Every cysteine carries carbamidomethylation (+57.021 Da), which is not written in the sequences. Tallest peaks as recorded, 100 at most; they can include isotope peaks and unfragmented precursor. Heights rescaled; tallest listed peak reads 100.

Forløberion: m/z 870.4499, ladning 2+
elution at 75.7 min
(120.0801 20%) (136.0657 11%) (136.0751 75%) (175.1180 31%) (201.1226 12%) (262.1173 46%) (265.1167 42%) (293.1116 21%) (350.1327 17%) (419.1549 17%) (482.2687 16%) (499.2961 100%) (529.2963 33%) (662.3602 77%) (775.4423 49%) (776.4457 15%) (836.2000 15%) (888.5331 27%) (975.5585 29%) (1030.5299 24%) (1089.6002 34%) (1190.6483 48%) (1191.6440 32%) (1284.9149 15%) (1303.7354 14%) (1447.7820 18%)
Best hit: YEGSLTNSLIYPLNR 0.99
Chemical formula: C78H122N20O25; Theoretical neutral mass: 1738.8890 Da; Precursor error: -2.2 ppm; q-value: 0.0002; Source protein: Glycosyl transferase, family 2 (NITMOv2_3872, A0A0K2GHC9); Position in protein: 168-182; Protein's organism: Nitrospira moscoviensis; Residues the ladder does not order: Y1-E2, P12-N14
Matched peaks: imm. Y at 136.0751; y1 at 175.1180; internal-SL at 201.1226; a2 at 265.1167; b2 at 293.1116; b3 at 350.1327; b4-H2O at 419.1549; y4-NH3 at 482.2687; y4 at 499.2961; y5 at 662.3602; y6 at 775.4423; y6 M+1 at 776.4457; y7 at 888.5331; y8 at 975.5585; y9 at 1089.6002; y10 at 1190.6483; y10 M+1 at 1191.6440; y11 at 1303.7354; y13 at 1447.7820

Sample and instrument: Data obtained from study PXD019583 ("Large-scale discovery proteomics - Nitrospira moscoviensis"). The analysed material came from Nitrospira moscoviensis. The sample: run type: fraction series; strain: M-1; genome: NZ_CP011801.1; material: cells; medium: NOB mineral salts medium with nitrite; setting: membrane bioreactor, steady state; extract: soluble protein fraction, high pH reversed-phase fractionated; fraction: high pH fraction 5. Peptides were generated by digestion with trypsin. The instrument in this experiment was Q Exactive.